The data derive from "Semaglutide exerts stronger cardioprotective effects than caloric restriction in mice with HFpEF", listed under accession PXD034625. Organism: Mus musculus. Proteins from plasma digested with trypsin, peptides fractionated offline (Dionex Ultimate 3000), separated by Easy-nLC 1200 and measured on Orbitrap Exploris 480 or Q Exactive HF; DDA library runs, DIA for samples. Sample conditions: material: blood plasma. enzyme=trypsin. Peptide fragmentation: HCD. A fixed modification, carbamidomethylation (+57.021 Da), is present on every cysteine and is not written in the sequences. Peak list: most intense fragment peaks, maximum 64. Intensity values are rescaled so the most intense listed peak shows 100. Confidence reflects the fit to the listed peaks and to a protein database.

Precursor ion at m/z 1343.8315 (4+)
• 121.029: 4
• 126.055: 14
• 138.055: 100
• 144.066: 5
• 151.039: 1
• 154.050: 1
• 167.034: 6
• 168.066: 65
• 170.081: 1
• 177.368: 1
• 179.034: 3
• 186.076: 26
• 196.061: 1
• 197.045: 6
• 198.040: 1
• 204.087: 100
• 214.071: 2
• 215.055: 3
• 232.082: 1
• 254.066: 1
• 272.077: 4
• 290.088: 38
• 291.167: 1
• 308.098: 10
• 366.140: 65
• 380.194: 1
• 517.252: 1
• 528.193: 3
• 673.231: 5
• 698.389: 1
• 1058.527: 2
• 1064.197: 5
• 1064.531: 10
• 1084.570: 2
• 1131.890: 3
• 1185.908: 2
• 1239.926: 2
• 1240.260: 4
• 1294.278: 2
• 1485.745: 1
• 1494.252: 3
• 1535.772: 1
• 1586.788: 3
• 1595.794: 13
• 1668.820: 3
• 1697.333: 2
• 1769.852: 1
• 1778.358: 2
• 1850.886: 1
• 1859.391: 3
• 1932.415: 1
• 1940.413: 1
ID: ELHHLQEQN[Glycan:HexNAc4Hex5Fuc1NeuGc2]VSNVFLDKEEFFIGSK with an M+2 precursor
Assignment confidence: fairly confident
Mods: an N-glycan of composition HexNAc4Hex5Fuc1NeuGc2 on N9 | Molecular formula: C225H349N41O109 | Theoretical neutral mass: 5369.3027 Da | Bonds covered: 5 of 24 | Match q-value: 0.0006 | Protein match: Ceruloplasmin (Cp, Q61147) | Location: 749-773 | Taxon: Mus musculus | Residues the ladder does not order: E1-H3, L5-D16, K17-E19, F20-I22, G23-K25
Peaks accounted for:
- 138.055: ox HexNAc fragment
- 144.066: ox HexNAc fragment
- 168.066: ox HexNAc-2H2O
- 186.076: ox HexNAc-H2O
- 204.087: ox HexNAc
- 290.088: ox NeuGc-H2O
- 291.167: y3
- 308.098: ox NeuGc
- 366.140: ox HexHexNAc
- 380.194: b3
- 517.252: b4
- 528.193: ox Hex2HexNAc
- 698.389: y6
- 1064.197: Y1 3+
- 1064.531: Y1 3+ 13C
- 1084.570: y9
- 1131.890: Y2 3+
- 1185.908: Y3 3+
- 1239.926: Y4 3+
- 1240.260: Y4 3+ 13C
- 1494.252: Y0 2+
- 1595.794: Y1 2+
- 1668.820: Y1+Fuc 2+
- 1697.333: Y2 2+
- 1778.358: Y3 2+
- 1859.391: Y4 2+
- 1940.413: Y5 2+